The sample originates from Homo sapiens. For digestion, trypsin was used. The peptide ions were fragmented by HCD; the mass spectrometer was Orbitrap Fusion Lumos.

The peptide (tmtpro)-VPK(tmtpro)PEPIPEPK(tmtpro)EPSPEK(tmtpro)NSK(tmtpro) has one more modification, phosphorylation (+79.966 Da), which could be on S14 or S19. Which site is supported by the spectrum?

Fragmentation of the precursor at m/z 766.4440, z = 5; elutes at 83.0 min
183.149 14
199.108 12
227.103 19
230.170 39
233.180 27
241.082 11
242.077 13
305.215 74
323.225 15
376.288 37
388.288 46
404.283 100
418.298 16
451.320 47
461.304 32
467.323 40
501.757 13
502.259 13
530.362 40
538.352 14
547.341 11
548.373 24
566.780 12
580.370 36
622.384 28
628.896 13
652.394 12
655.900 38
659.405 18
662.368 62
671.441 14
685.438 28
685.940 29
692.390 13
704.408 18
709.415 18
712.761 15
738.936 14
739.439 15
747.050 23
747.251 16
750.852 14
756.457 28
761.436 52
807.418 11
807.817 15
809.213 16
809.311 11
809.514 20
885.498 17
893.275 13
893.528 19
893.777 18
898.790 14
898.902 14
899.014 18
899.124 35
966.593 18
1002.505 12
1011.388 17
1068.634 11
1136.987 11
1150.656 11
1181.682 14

The site is S14, and the peptide is written (tmtpro)-VPK(tmtpro)PEPIPEPK(tmtpro)EPS(ph)PEK(tmtpro)NSK(tmtpro). Ion(s) y2+ at 538.352, y3+ at 652.394 and y6++ at 655.900: match for S14, no match for S19.

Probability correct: 0.99
Peaks accounted for:
- y1+, 451.32
- y2+, 538.35
- y3+, 652.39
- y6++, 655.90
- b1+, 404.28
- b3++, 467.32
- b5++, 580.37
- b6++, 628.90
- b7++, 685.44
- y8-H3PO4++, 738.94
- a1+, 376.29
- int K(tmtpro)PE, 659.41
- int PK(tmtpro)PE, 756.46
- int PEPK(tmtpro)E, 885.50
- int PK(tmtpro)PEPI, 966.59
- intact tag, 305.22
- b7++ 13C, 685.94
- y8-H3PO4++ 13C, 739.44